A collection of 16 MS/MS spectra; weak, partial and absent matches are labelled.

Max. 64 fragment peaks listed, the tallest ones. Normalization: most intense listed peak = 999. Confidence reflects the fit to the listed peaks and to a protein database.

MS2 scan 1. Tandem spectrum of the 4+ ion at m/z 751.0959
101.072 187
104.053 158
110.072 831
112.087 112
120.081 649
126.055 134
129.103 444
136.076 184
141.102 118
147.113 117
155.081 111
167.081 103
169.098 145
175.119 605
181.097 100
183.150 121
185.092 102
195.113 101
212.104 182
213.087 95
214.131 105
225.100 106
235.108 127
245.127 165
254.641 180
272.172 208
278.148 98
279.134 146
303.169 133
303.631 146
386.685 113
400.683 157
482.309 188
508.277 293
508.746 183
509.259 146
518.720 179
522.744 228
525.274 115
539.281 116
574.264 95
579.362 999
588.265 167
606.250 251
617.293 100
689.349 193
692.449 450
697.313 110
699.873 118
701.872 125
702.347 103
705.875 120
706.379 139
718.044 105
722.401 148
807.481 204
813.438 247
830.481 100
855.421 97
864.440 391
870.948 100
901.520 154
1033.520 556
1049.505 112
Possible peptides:
#1 RGS(ph)RS(ph)PPPFMPPTQASDSHDLPPLPR as its M+1 isotope, 90%
Protein's organism: Neurospora crassa; Precursor neutral mass: 3000.354 Da (M+1 peak); Order not shown by the fragments: R1-G2, S3-M10, P11-H19, P23-L24
Fragment matches: y_1 175.119; y_2 272.172; y_4 482.309; y_5 579.362; y_6 692.449; y_7 807.481; y_16²⁺ 864.440; b_2 214.131; b_5-H3PO4 606.250; b_5-H3PO4²⁺ 303.631; b_7-H3PO4²⁺ 400.683; b_9-H3PO4²⁺ 522.744; b_10-H3PO4²⁺ 588.265; int(PP) 195.113; int(SH) 225.100; int(PF) 245.127; Imm-Q 101.072; Imm-M 104.053; Imm-H 110.072; Imm-R-NH3 112.087; Imm-F 120.081

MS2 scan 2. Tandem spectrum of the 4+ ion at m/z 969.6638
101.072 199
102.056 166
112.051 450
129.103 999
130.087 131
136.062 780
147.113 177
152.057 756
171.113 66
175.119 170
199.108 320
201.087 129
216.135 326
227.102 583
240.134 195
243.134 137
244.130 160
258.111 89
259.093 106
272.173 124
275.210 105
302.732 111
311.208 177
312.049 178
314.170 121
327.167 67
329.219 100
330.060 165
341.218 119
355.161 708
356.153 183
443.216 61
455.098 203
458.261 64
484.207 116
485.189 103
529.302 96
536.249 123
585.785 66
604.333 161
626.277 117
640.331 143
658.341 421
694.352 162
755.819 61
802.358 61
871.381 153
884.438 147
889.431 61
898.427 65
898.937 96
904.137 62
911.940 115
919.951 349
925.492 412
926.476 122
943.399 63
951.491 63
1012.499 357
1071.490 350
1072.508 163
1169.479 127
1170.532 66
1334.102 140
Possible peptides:
#1 SKLEAEPEQPEEEEEKPEQEAAVAS(ph)ES(ph)EAEEKK as its M+2 isotope, 85%
#2 SKLEAEPEQPEEEEEKPEQ(deam)EAAVAS(ph)ES(ph)EAEEKK as its M+1 isotope, 5%
Protein's organism: Neurospora crassa; Precursor neutral mass: 3874.626 Da (M+2 peak); Order not shown by the fragments: S1-K2, P7-E8, P10-E28, A29-E31
Fragment matches, taking the likeliest candidate: y_1 147.113; y_2 275.210; y_5 604.333; b_2 216.135; b_3 329.219; b_4 458.261; b_5 529.302; b_6 658.341; b_8 884.438; b_9 1012.499; y_1-H2O 129.103; y_1-NH3 130.087; y_10-H3PO4 1169.479; b_2-NH3 199.108; b_3-H2O 311.208; b_6-H2O 640.331; int(LEA) 314.170; int(PEQ) 355.161; int(LEAE) 443.216; int(EPEQ) 484.207; int(PEEE) 485.189; int(PEQEAA) 626.277; Imm-Q 101.072; Imm-E 102.056

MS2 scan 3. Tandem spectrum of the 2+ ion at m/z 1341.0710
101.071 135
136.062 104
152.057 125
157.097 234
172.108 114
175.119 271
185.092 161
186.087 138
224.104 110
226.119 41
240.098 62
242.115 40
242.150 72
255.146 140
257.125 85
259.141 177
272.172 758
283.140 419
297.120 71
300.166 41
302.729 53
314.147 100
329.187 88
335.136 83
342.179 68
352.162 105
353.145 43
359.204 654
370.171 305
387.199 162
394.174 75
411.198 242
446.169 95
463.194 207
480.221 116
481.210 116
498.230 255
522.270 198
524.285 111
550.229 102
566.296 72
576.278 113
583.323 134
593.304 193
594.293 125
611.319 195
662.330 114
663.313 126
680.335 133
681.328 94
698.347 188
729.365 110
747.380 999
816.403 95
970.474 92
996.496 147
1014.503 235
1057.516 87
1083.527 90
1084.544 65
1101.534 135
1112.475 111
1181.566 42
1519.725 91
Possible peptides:
#1 SPGQQLSPTS(ph)PTGYSPTS(ph)PQYSPR as its M+1 isotope, 80%
#2 SPGQQLSPT(ph)SPTGYSPTS(ph)PQYSPR as its M+1 isotope, 10%
Protein's organism: Neurospora crassa; Precursor neutral mass: 2680.127 Da (M+1 peak)
Fragment matches, taking the likeliest candidate: y_1 175.119; y_2 272.172; y_3 359.204; y_4 522.270; y_6 747.380; y_9 1112.475; b_2 185.092; b_3 242.115; b_4 370.171; b_5 498.230; b_6 611.319; b_7 698.347; y_2-NH3 255.146; y_3-NH3 342.179; y_6-H2O 729.365; y_7-H3PO4 816.403; y_9-H3PO4 1014.503; y_10-H3PO4 1101.534; y_14-H3PO4 1519.725; b_3-H2O 224.104; b_4-H2O 352.162; b_4-NH3 353.145; b_5-H2O 480.221; b_5-NH3 481.210; b_6-H2O 593.304; b_6-NH3 594.293; b_7-H2O 680.335; b_7-NH3 681.328; a_2 157.097; a_6 583.323; int(GQ) 186.087; int(PQ) 226.119; int(QL) 242.150; int(QQ) 257.125; int(PGQ) 283.140; int(GQQ) 314.147; int(PGQQ) 411.198; int(PGQQL) 524.285; Imm-Q 101.071

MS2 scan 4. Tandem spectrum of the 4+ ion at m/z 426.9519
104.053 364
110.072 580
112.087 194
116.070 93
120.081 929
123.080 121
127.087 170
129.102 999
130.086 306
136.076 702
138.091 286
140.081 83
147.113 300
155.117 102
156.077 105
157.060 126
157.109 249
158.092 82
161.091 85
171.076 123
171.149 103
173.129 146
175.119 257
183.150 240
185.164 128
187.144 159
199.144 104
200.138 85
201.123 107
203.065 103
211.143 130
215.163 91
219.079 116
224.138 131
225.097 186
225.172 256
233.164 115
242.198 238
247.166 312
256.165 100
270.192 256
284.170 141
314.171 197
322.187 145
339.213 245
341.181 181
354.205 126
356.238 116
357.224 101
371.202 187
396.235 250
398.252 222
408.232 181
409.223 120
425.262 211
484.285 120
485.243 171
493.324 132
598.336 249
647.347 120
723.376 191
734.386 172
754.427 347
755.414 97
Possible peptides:
#1 RISSIS(ph)DMSYLSHK as its M+1 isotope, 55%
#2 RISS(ph)ISDMSYLSHK as its M+1 isotope, 35%
Protein's organism: Neurospora crassa; Precursor neutral mass: 1703.778 Da (M+1 peak)
Fragment matches, taking the likeliest candidate: y_1 147.113; y_2 284.170; y_3 371.202; y_4 484.285; y_5 647.347; y_6 734.386; b_2 270.192; b_3 357.224; y_1-H2O 129.102; y_1-NH3 130.086; b_2-NH3²⁺ 127.087; b_3-H2O 339.213; a_2 242.198; Imm-M 104.053; Imm-H 110.072; Imm-R-NH3 112.087; Imm-Y 136.076

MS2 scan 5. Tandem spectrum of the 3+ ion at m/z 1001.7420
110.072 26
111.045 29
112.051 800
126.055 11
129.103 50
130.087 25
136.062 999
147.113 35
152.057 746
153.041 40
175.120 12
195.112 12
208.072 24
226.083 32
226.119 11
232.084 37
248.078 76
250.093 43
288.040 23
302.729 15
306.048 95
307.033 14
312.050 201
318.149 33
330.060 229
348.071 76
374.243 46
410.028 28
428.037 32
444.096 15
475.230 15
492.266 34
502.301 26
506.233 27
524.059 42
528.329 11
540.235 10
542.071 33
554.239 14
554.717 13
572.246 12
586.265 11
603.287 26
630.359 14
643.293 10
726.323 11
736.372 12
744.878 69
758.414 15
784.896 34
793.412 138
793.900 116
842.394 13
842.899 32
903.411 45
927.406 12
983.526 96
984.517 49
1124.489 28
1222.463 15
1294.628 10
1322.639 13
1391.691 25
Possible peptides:
#1 TMTHTATS(ph)NT(ph)NPPPS(ph)NQPQQQQGGIK, 35%
#2 TMTHTAT(ph)SNT(ph)NPPPS(ph)NQPQQQQGGIK, 30%
#3 TMTHTAT(ph)S(ph)NTNPPPS(ph)NQPQQQQGGIK, 15%
#4 another sequence or form, 20%
Protein's organism: Neurospora crassa; Precursor neutral mass: 3002.204 Da
Fragment matches, taking the likeliest candidate: y_1 147.113; y_4 374.243; y_5 502.301; y_6 630.359; y_7 758.414; y_9 983.526; y_9²⁺ 492.266; y_15²⁺ 842.394; b_5 572.246; b_6 643.293; y_1-H2O 129.103; y_1-NH3 130.087; y_12-H3PO4 1294.628; y_13-H3PO4 1391.691; y_14-H3PO4²⁺ 744.878; y_15-H3PO4²⁺ 793.412; b_5-H2O 554.239; b_7-H2O 726.323; b_9-H3PO4 927.406; b_10-H3PO4²⁺ 554.717; b_11-H3PO4 1222.463; Imm-H 110.072

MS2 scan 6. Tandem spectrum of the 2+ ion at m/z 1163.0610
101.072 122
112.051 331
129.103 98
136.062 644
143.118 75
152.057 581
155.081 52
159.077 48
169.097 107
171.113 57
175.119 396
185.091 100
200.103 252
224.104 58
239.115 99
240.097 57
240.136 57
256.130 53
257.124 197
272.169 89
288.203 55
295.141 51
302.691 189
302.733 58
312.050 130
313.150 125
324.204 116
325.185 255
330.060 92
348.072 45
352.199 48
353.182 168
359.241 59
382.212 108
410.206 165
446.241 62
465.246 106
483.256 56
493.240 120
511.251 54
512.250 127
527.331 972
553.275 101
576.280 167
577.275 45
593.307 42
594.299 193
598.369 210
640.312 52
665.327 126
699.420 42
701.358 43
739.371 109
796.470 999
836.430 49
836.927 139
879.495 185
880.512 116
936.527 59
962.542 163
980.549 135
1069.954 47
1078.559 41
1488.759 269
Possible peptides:
#1 QAGLGTTASNTSGVTT(ph)PTAPAAIR as its M+2 isotope, 85%
#2 another sequence or form, 15%
Protein's organism: Neurospora crassa; Precursor neutral mass: 2324.107 Da (M+2 peak); Order not shown by the fragments: Q1-A2, L4-T16, P20-A21
Fragment matches: y_1 175.119; y_2 288.203; y_3 359.241; y_5 527.331; y_6 598.369; y_7 699.420; y_8 796.470; b_2 200.103; b_3 257.124; y_10-H3PO4 980.549; b_3-H2O 239.115; b_3-NH3 240.097; b_4-H2O 352.199; b_4-NH3 353.182; b_5-NH3 410.206; b_6-NH3 511.251; a_1 101.072; int(GL-CO) 143.118; int(GT) 159.077; int(AP) 169.097; int(GL) 171.113; int(APA) 240.136; b_6-NH3 13C 512.250

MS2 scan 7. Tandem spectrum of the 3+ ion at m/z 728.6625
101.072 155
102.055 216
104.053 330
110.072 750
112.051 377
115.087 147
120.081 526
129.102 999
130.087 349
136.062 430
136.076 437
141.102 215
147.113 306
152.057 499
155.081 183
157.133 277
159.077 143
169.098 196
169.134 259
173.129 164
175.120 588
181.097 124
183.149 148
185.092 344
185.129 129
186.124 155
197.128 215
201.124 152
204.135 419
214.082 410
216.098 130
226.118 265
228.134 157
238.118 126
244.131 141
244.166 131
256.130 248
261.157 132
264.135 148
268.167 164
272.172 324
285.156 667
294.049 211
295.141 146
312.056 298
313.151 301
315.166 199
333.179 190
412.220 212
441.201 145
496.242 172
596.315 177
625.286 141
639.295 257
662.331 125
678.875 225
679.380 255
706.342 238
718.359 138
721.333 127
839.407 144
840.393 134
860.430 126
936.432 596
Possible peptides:
#1 SGS(ph)VVQGNTSHLPVDEYEGK as its M+1 isotope, 45%
#2 S(ph)GSVVQGNTSHLPVDEYEGK as its M+1 isotope, 40%
#3 another sequence or form, 15%
Protein's organism: Neurospora crassa; Precursor neutral mass: 2182.966 Da (M+1 peak)
Fragment matches, taking the likeliest candidate: y_1 147.113; y_2 204.135; y_3 333.179; y_4 496.242; y_5 625.286; y_5²⁺ 313.151; y_8 936.432; b_3 312.056; y_1-H2O 129.102; y_1-NH3 130.087; y_2-H2O 186.124; y_3-H2O 315.166; b_3-H3PO4 214.082; b_3-H2O 294.049; b_5-H3PO4 412.220; int(VQG) 285.156; int(PVDE) 441.201; Imm-Q 101.072; Imm-E 102.055; Imm-H 110.072; Imm-Y 136.076

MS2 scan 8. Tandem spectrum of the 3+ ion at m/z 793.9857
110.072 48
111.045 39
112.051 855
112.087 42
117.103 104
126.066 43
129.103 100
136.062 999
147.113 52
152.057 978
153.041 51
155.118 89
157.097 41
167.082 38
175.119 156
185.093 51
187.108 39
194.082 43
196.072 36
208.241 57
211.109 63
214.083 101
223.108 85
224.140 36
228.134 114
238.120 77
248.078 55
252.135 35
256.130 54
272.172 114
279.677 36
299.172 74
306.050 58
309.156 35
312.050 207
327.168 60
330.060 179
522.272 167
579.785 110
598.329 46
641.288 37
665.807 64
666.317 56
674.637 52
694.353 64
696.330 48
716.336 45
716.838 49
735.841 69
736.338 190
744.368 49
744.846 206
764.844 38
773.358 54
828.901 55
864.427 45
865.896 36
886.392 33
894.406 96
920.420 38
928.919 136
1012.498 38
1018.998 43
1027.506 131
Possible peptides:
#1 S(ph)GSIS(ph)GGQNTGDDNGNAEGGLRR as its M+1 isotope, 60%
#2 SGS(ph)IS(ph)GGQNTGDDNGNAEGGLRR as its M+1 isotope, 40%
Protein's organism: Neurospora crassa; Precursor neutral mass: 2378.935 Da (M+1 peak)
Fragment matches, taking the likeliest candidate: y_1 175.119; y_5²⁺ 279.677; y_10²⁺ 522.272; y_11²⁺ 579.785; y_13²⁺ 665.807; y_14²⁺ 716.336; y_15²⁺ 773.358; y_17²⁺ 865.896; y_18²⁺ 894.406; y_15-NH3²⁺ 764.844; y_19-H3PO4²⁺ 928.919; b_3-H3PO4 214.083; b_4-H3PO4 327.168; Imm-R-NH3 112.087; y_14²⁺ 13C 716.838

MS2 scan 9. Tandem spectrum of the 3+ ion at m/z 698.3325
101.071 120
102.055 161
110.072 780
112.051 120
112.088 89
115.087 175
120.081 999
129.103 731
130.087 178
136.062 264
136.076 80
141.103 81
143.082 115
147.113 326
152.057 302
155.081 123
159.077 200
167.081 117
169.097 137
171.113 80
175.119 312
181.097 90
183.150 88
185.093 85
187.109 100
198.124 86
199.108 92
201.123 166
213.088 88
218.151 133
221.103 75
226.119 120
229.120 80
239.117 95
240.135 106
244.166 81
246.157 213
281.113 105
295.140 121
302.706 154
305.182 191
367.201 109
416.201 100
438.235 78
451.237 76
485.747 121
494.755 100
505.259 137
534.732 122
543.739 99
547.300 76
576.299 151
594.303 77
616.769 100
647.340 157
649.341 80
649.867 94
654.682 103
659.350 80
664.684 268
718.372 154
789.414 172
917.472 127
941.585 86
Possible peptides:
#1 HTSRPSLAS(ph)SAGAAAAAAESAK as its M+1 isotope, 30%
#2 HTS(ph)RPSLASSAGAAAAAAESAK as its M+1 isotope, 20%
#3 HTSRPS(ph)LASSAGAAAAAAESAK as its M+1 isotope, 20%
#4 HTSRPSLASS(ph)AGAAAAAAESAK as its M+1 isotope, 15%
Protein's organism: Neurospora crassa; Precursor neutral mass: 2091.976 Da (M+1 peak)
Fragment matches, taking the likeliest candidate: y_1 147.113; y_2 218.151; y_3 305.182; y_5 505.259; y_6 576.299; y_7 647.340; y_8 718.372; y_9 789.414; y_11 917.472; y_12²⁺ 494.755; b_2 239.117; b_12²⁺ 616.769; y_1-H2O 129.103; y_1-NH3 130.087; y_2-NH3 201.123; y_12-H2O²⁺ 485.747; b_2-H2O 221.103; b_10-H2O²⁺ 543.739; Imm-E 102.055; Imm-H 110.072; Imm-R-NH3 112.088

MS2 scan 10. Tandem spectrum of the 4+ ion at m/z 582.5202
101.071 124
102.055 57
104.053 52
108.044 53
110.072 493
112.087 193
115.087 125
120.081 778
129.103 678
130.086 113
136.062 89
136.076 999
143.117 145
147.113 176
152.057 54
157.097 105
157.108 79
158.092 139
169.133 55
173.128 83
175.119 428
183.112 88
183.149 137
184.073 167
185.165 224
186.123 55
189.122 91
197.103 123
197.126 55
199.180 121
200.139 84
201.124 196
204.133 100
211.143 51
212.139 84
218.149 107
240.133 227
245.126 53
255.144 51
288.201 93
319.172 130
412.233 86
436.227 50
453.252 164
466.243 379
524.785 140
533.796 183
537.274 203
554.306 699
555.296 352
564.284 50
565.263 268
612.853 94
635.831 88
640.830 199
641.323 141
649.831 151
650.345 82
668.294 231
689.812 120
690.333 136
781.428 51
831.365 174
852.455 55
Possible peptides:
#1 RSS(ph)VPRPQSAYSVYSDFGSR as its M+1 isotope, 40%
#2 RS(ph)SVPRPQSAYSVYSDFGSR as its M+1 isotope, 35%
#3 RSSVPRPQS(ph)AYSVYSDFGSR as its M+1 isotope, 10%
#4 another sequence or form, 15%
Protein's organism: Neurospora crassa; Precursor neutral mass: 2326.052 Da (M+1 peak)
Fragment matches, taking the likeliest candidate: y_1 175.119; y_3 319.172; y_4 466.243; y_6 668.294; y_7 831.365; y_1-H2O 157.108; y_1-NH3 158.092; y_2-NH3 245.126; b_4-H3PO4 412.233; b_5-H3PO4²⁺ 255.144; b_10-H3PO4²⁺ 524.785; b_10-NH3²⁺ 565.263; b_12-H3PO4²⁺ 649.831; b_12-H2O²⁺ 689.812; Imm-Q 101.071; Imm-R-NH3 112.087; Imm-F 120.081; Imm-Y 136.076

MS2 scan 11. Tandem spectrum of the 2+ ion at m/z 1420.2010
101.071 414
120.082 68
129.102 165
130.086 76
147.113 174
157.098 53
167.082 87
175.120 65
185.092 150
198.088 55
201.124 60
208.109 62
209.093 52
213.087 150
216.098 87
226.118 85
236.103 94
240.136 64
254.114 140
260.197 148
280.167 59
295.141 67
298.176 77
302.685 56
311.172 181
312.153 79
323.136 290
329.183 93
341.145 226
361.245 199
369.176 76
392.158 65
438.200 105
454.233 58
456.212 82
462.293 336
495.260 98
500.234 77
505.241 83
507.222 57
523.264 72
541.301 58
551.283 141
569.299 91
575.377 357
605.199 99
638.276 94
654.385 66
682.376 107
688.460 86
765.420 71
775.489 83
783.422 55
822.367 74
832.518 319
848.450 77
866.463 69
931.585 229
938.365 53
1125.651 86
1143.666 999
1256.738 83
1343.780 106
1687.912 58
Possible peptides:
#1 LSQPSSS(ph)PSSLDTQSIPDVGSILTTLK as its M+1 isotope, 45%
#2 LSQPSSSPS(ph)SLDTQSIPDVGSILTTLK as its M+1 isotope, 15%
#3 LSQPSSSPSS(ph)LDTQSIPDVGSILTTLK as its M+1 isotope, 10%
#4 LSQPS(ph)SSPSSLDTQSIPDVGSILTTLK as its M+1 isotope, 10%
#5 another sequence or form, 20%
Protein's organism: Neurospora crassa; Precursor neutral mass: 2838.387 Da (M+1 peak)
Fragment matches, taking the likeliest candidate: y_1 147.113; y_2 260.197; y_3 361.245; y_4 462.293; y_5 575.377; y_6 688.460; y_7 775.489; y_8 832.518; y_9 931.585; y_11 1143.666; y_12 1256.738; y_13 1343.780; y_16 1687.912; b_2 201.124; b_3 329.183; y_1-H2O 129.102; y_1-NH3 130.086; y_11-H2O 1125.651; b_3-H2O 311.172; b_3-NH3 312.153; b_5-H2O 495.260; int(VG) 157.098; int(PS-H2O) 167.082; int(PS) 185.092; int(SQ-H2O) 198.088; int(PD) 213.087; int(SQ) 216.098; int(QP) 226.118; int(SIP-H2O) 280.167; int(SIP) 298.176; int(PDVG) 369.176; int(PDVGS) 456.212; int(PSSLD) 500.234; Imm-Q 101.071

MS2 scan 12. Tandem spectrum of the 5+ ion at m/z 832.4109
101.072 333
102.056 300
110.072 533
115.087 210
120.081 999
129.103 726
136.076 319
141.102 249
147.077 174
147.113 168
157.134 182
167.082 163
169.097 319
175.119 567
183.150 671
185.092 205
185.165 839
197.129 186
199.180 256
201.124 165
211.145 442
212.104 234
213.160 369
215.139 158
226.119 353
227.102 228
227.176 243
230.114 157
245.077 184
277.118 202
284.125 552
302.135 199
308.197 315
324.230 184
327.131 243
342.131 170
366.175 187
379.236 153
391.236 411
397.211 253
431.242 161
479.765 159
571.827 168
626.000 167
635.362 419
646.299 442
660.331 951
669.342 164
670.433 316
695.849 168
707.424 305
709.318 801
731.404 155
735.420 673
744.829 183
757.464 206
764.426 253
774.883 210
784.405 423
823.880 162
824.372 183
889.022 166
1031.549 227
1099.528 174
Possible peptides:
#1 KPNTLATEEDLQQFEFFDEPPIPQAS(ph)PIHSPALLTR as its M+1 isotope, 55%
#2 another sequence or form, 45%
Precursor neutral mass: 4157.018 Da (M+1 peak)
Fragment matches: y_1 175.119; y_6 670.433; y_7 757.464; y_7²⁺ 379.236; y_14²⁺ 784.405; b_10 1099.528; y_14-H3PO4²⁺ 735.420; y_17-H3PO4²⁺ 889.022; int(ATE-H2O) 284.125; int(ATE) 302.135; int(PPI) 308.197; int(DEP) 342.131; Imm-Q 101.072; Imm-E 102.056; Imm-H 110.072; Imm-F 120.081

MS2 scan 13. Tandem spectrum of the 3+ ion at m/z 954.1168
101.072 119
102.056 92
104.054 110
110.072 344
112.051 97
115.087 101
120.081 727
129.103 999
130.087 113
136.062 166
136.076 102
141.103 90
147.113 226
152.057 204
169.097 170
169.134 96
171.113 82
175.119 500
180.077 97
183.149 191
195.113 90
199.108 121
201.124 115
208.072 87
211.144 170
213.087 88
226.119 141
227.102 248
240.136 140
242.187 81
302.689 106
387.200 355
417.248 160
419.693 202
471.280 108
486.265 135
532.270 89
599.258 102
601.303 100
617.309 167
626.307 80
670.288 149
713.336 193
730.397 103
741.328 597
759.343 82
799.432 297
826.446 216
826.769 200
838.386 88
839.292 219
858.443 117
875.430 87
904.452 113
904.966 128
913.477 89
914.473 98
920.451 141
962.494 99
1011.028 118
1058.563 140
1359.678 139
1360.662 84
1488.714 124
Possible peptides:
#1 DSGRGGS(ph)AAPPPLKEGEDSLQIMVPDR as its M+1 isotope, 60%
#2 DS(ph)GRGGSAAPPPLKEGEDSLQIMVPDR as its M+1 isotope, 40%
Protein's organism: Neurospora crassa; Precursor neutral mass: 2859.329 Da (M+1 peak)
Fragment matches, taking the likeliest candidate: y_1 175.119; y_3 387.200; y_4 486.265; y_5 617.309; y_6 730.397; y_7 858.443; y_9 1058.563; y_12 1359.678; y_13 1488.714; y_17²⁺ 962.494; y_18²⁺ 1011.028; b_9 839.292; y_16-H2O²⁺ 904.966; b_7-H3PO4 599.258; b_8-H3PO4 670.288; b_9-H3PO4 741.328; b_10-H3PO4 838.386; b_10-H3PO4²⁺ 419.693; int(AAP) 240.136; Imm-Q 101.072; Imm-E 102.056; Imm-M 104.054

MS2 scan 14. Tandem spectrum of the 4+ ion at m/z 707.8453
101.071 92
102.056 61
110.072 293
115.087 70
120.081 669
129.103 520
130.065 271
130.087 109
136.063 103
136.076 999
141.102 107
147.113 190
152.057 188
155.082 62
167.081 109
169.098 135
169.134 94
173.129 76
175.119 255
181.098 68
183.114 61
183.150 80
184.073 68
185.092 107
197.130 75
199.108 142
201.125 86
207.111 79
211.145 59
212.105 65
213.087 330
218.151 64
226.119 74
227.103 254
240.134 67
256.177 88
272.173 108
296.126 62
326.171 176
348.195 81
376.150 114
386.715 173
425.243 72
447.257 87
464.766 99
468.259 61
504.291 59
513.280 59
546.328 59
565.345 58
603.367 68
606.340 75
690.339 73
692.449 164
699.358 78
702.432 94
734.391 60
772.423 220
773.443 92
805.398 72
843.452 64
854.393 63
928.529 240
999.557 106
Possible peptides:
#1 RVPDKTWTLC(cam)GT(ph)PDYLAPEVVSNK as its M+2 isotope, 35%
#2 RVPDKT(ph)WTLC(cam)GTPDYLAPEVVSNK as its M+2 isotope, 30%
#3 RVPDKTWT(ph)LC(cam)GTPDYLAPEVVSNK as its M+2 isotope, 25%
Protein's organism: Neurospora crassa; Precursor neutral mass: 2827.352 Da (M+2 peak)
Fragment matches, taking the likeliest candidate: y_1 147.113; y_4 447.257; y_5 546.328; y_7 772.423; y_7²⁺ 386.715; y_8 843.452; b_2 256.177; b_4 468.259; b_14²⁺ 854.393; y_1-H2O 129.103; y_1-NH3 130.087; b_2-NH3²⁺ 120.081; b_4-NH3²⁺ 226.119; b_12-H3PO4²⁺ 699.358; b_14-H3PO4²⁺ 805.398; int(PEV) 326.171; int(YLA) 348.195; int(PDY) 376.150; int(PEVV) 425.243; Imm-E 102.056; Imm-Y 136.076

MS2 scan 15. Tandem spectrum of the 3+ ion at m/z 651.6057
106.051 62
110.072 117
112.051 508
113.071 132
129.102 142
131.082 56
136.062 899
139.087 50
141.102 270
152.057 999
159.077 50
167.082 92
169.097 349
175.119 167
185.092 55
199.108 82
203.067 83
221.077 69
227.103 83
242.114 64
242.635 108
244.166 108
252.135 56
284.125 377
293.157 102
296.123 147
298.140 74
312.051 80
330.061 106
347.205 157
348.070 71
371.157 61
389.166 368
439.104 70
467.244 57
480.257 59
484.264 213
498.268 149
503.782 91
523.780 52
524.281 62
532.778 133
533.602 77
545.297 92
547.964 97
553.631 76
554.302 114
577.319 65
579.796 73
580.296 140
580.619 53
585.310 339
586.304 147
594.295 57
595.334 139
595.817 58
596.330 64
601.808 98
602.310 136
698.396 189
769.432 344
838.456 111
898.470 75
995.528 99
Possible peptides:
#1 AST(ph)RS(ph)KS(ph)PEALTHATR, 70%
#2 AS(ph)TRS(ph)KS(ph)PEALTHATR, 20%
#3 AS(ph)T(ph)RSKS(ph)PEALTHATR, 5%
Protein's organism: Neurospora crassa; Precursor neutral mass: 1951.795 Da
Fragment matches, taking the likeliest candidate: y_1 175.119; y_3 347.205; y_4 484.264; y_4²⁺ 242.635; y_5 585.310; y_5²⁺ 293.157; y_6 698.396; y_7 769.432; y_8 898.470; y_9 995.528; y_9²⁺ 498.268; b_2 159.077; y_10-H3PO4²⁺ 532.778; b_3-H3PO4 242.114; a_2 131.082; int(PEA) 298.140; Imm-H 110.072

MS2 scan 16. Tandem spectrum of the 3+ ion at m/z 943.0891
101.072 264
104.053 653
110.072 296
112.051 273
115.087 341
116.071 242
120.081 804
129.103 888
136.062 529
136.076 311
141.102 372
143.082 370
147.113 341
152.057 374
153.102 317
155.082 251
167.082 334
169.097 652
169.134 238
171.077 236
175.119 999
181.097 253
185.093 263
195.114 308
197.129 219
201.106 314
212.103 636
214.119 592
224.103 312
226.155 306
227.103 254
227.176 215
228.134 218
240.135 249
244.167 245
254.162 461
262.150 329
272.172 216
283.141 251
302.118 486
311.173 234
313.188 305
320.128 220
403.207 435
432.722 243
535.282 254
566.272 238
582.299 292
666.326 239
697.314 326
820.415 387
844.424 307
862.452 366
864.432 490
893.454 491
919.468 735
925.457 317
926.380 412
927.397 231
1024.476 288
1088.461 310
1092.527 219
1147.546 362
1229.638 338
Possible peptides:
#1 RPSGGS(ph)M(ox)MGQTPPESPNVGPVMGTTTR as its M+2 isotope, 35%
#2 RPS(ph)GGSM(ox)MGQTPPESPNVGPVMGTTTR as its M+2 isotope, 25%
#3 RPSGGSMM(ox)GQT(ph)PPESPNVGPVMGTTTR as its M+2 isotope, 15%
#4 RPSGGSM(ox)MGQT(ph)PPESPNVGPVMGTTTR as its M+2 isotope, 10%
Protein's organism: Neurospora crassa; Precursor neutral mass: 2826.245 Da (M+2 peak)
Fragment matches, taking the likeliest candidate: y_1 175.119; y_5 535.282; y_6 666.326; y_8 862.452; y_9 919.468; y_12 1229.638; y_16²⁺ 820.415; b_2 254.162; y_8-H2O 844.424; b_11-H3PO4 1088.461; int(PNV) 311.173; Imm-Q 101.072; Imm-M 104.053

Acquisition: The sample was obtained from Neurospora crassa. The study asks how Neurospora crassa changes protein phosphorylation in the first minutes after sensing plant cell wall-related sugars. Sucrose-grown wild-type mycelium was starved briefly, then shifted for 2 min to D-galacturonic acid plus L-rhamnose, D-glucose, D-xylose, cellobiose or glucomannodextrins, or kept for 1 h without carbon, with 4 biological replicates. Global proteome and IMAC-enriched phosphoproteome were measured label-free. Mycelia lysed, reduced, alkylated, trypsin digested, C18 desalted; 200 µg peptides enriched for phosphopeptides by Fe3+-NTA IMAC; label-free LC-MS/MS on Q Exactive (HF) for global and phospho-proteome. The sample was digested using trypsin.